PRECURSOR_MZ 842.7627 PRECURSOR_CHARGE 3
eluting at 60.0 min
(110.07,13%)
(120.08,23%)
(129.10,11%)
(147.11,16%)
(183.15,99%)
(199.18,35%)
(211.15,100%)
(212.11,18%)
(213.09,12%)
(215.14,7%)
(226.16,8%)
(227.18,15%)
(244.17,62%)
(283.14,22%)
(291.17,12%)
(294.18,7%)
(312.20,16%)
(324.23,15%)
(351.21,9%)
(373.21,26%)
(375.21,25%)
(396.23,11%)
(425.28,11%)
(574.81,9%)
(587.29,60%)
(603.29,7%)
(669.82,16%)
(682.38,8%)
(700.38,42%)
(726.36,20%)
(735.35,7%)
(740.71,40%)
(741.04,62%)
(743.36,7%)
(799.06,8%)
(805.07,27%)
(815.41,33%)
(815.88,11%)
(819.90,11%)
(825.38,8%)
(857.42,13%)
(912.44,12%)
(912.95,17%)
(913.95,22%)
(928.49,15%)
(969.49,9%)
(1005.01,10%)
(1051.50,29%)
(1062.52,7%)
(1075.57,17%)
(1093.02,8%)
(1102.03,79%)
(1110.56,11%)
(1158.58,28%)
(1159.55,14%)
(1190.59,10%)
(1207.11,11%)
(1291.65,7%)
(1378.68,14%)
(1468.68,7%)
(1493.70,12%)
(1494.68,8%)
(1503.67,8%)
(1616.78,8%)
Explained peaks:
ion	m/z
imm(H)	110.07
imm(F)	120.08
y1-H2O	129.10
y1	147.11
a2	183.15
b2	211.15
int PD	213.09
int IT	215.14
y2-H2O	226.16
y2	244.17
int PIT-H2O	294.18
int PIT	312.20
b3	324.23
y3	375.21
b4	425.28
b11++	574.81
y5	587.29
b7	682.38
y6	700.38
b14++	726.36
y22+++	805.07
y7	815.41
y14++	815.88
b17++	913.95
y8	928.49
y19++	1051.50
y9	1075.57
y20-H2O++	1093.02
y20++	1102.03
y21++	1158.58
y10	1190.59
y22++	1207.11
y11	1291.65
y12	1378.68
y13	1493.70
Best candidate: LPITGAELTHDSTDFLDLPDMPK, probability 99%
Modified residues: none
Calculated monoisotopic mass: 2525.2360 Da
Error: +12.0 ppm
Share of listed intensity explained: 67%
Precursor neutral mass: 2525.266 Da

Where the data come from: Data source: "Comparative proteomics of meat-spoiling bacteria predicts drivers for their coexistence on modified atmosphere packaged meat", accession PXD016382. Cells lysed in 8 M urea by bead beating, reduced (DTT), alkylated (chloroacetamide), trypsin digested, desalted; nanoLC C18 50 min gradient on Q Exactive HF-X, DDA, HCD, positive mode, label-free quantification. The sample: material: bacterial cells; medium: meat simulation medium; time: exponential growth phase. Peptides were generated by digestion with trypsin. The mass spectrometer used was Q Exactive HF-X, with HCD as the fragmentation method.